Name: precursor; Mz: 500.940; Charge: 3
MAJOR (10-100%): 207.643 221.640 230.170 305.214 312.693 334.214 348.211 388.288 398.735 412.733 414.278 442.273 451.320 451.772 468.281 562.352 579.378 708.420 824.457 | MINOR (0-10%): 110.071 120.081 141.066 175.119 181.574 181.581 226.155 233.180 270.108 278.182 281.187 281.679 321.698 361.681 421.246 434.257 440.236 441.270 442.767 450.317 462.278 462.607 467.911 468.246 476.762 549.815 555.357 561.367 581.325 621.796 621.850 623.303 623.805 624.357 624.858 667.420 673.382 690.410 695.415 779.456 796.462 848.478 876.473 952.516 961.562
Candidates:
1. (tmtpro)-HIS(ph)AEQK(tmtpro)	99%
Modifications: a TMTpro tag on the N-terminus, phosphorylation on S3 and a TMTpro tag on K7
Monoisotopic mass: 1499.7994 Da
Matched intensity: 62%
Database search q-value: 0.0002
Peak assignments: 110.071 [immonium H], 221.640 [b_1²⁺], 278.182 [b_2²⁺], 281.679 [y_2-NH3²⁺], 305.214 [tag ion], 312.693 [b_3-H3PO4²⁺], 348.211 [b_4-H3PO4²⁺], 361.681 [b_3²⁺], 412.733 [b_5-H3PO4²⁺], 414.278 [a_1], 442.273 [b_1], 451.320 [y_1], 468.281 [precursor-H3PO4³⁺], 476.762 [b_6-H3PO4²⁺], 555.357 [b_2], 561.367 [y_2-H2O], 562.352 [y_2-NH3], 579.378 [y_2], 690.410 [y_3-H2O], 695.415 [b_4-H3PO4], 708.420 [y_3], 779.456 [y_4], 824.457 [b_5-H3PO4], 848.478 [y_5-H3PO4], 952.516 [b_6-H3PO4], 961.562 [y_6-H3PO4]

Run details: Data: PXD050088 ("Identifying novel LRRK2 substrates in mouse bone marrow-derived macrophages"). Source species: Mus musculus. Conditions of this sample: material: bone marrow-derived macrophages. Digestion enzyme: trypsin. The measurements used Orbitrap Eclipse as the mass spectrometer and HCD for fragmentation.